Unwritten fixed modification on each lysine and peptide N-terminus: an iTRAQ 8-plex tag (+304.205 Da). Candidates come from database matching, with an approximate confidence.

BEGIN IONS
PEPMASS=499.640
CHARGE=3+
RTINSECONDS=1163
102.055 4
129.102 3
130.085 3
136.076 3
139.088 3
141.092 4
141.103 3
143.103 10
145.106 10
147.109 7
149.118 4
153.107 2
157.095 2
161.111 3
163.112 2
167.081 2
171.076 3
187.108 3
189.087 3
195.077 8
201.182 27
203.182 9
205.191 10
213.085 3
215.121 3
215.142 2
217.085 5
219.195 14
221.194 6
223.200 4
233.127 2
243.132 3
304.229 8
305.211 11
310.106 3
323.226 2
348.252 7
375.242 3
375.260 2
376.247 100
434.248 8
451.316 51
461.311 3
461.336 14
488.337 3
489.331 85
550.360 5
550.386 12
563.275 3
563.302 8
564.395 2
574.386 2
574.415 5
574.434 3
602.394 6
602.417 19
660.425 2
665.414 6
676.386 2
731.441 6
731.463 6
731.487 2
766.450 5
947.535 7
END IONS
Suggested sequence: ALIETDVK
Confidence: 99%
Theoretical neutral mass: 1495.9071 Da | Share of listed intensity explained: 60% | Bonds covered: 7 of 7 | From protein: Peptide transporter (TEU_10670, A0A097QWA9) | Protein positions: 158-165 | Species: Thermococcus eurythermalis | Observed mass: 1495.898 Da | Order not shown by the fragments: none
Labelled peaks: 451.316 is y1, 550.386 is y2, 665.414 is y3, 766.450 is y4, 376.247 is b1, 489.331 is b2, 602.417 is b3, 731.463 is b4, 947.535 is b6, 348.252 is a1, 461.336 is a2, 574.415 is a3, 189.087 is internal-TD-CO, 215.142 is internal-IE-CO, 217.085 is internal-TD, 243.132 is internal-IE, 102.055 is E immonium, 305.211 is tag ion

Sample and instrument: Derived from Thermococcus eurythermalis. Conditions of this sample: strain: A501; material: cells; medium: Thermococcales rich medium; time: mid-exponential phase; mixed conditions: pH 4, pH 7 (control), pH 9; genome: CP008887-CP008888. The enzyme used for digestion was trypsin. Spectra were acquired on TripleTOF 5600.